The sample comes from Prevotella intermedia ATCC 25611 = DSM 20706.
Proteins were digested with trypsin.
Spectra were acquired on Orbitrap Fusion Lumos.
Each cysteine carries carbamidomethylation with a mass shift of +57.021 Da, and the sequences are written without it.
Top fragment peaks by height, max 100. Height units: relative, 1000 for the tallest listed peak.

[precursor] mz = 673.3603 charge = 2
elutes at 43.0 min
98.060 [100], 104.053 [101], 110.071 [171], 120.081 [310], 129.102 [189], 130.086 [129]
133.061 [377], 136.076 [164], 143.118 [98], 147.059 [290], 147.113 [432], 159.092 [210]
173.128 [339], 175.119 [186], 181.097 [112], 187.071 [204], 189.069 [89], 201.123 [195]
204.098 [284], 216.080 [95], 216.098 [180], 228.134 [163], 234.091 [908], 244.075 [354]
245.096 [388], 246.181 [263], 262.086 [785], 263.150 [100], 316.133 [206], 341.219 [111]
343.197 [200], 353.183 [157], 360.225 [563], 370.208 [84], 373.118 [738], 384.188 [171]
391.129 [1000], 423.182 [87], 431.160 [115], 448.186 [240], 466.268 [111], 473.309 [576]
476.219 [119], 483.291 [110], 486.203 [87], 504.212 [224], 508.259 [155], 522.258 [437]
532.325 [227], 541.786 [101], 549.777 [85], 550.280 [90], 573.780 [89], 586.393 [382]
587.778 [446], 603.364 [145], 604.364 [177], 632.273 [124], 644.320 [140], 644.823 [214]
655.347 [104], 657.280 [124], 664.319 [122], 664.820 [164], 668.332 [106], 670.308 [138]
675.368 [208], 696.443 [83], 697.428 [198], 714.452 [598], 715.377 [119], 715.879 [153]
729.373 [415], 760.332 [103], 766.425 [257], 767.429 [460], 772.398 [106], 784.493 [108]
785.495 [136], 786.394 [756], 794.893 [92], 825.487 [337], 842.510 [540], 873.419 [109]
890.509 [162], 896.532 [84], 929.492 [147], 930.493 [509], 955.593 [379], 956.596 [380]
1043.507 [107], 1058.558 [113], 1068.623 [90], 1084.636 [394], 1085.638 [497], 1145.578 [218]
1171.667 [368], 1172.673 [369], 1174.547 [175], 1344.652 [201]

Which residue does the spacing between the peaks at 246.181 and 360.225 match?
Delta = 114.044; match: asparagine (N) (residue mass 114.043).

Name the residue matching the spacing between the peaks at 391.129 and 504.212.
Gap: 113.083 | Match: leucine or isoleucine (L/I) | Residue mass: 113.084

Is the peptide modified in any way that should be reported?
Yes. Mods: carbamylation on the N-terminus.

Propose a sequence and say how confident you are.
(carb)-MSELQQLLNVK, fairly high

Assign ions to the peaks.
147.113 -> y1+, 246.181 -> y2+, 360.225 -> y3+, 473.309 -> y4+, 586.393 -> y5+, 714.452 -> y6+, 842.510 -> y7+, 955.593 -> y8+, 1084.636 -> y9+, 1171.667 -> y10+, 262.086 -> b2+, 391.129 -> b3+, 504.212 -> b4+, 632.273 -> b5+, 760.332 -> b6+, 873.419 -> b7+, 129.102 -> y1-H2O+, 130.086 -> y1-NH3+, 343.197 -> y3-NH3+, 697.428 -> y6-NH3+, 825.487 -> y7-NH3+, 244.075 -> b2-H2O+, 373.118 -> b3-H2O+, 486.203 -> b4-H2O+, 147.059 -> a1+, 234.091 -> a2+, 476.219 -> a4+, 228.134 -> int(LN), 341.219 -> int(LLN), 370.208 -> int(LQQ), 483.291 -> int(LQQL), 104.053 -> immonium M, 956.596 -> y8+ isotope, 1085.638 -> y9+ isotope, 1172.673 -> y10+ isotope

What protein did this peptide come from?
Deoxyribonuclease HsdR (CTM58_00670, A0A2M8TS53), residues 342 to 352; it is shared, with other genes numbering 8.

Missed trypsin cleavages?
No.

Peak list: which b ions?
b2, b3, b4, b5, b6 and b7.